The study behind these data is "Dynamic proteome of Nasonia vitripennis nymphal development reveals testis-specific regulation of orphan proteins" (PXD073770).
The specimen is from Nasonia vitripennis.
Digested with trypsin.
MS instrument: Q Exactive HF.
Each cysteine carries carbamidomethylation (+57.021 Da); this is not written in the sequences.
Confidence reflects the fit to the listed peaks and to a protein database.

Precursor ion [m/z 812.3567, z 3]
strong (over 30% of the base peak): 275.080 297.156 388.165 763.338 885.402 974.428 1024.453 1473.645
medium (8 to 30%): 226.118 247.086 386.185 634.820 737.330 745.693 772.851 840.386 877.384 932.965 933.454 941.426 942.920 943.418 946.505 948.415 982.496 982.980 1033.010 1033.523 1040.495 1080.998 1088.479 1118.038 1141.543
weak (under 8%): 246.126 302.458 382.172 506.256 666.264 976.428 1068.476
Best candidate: NCIYDPQAPCKNPNPCGSNTK (confidence 99%)
PTMs: only the fixed ones; Calculated monoisotopic mass: 2434.0464 Da; Explained intensity: 70%; Backbone bonds with an ion: 12 of 20; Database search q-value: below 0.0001; Neutral mass: 2434.048 Da; Order taken from the database: N1-C2, P6-Q7, P9-K11, G17-K21
Marked peaks:
506.256	y5
763.338	y7
382.172	y7^2+
877.384	y8
974.428	y9
1088.479	y10
1473.645	y13
737.330	y13^2+
772.851	y14^2+
942.920	y17^2+
1024.453	y18^2+
1080.998	y19^2+
275.080	b2
388.165	b3
666.264	b5
885.402	b15^2+
247.086	a2
226.118	internal-PQ
297.156	internal-PQA
386.185	internal-PCK
943.418	y17^2+ iso1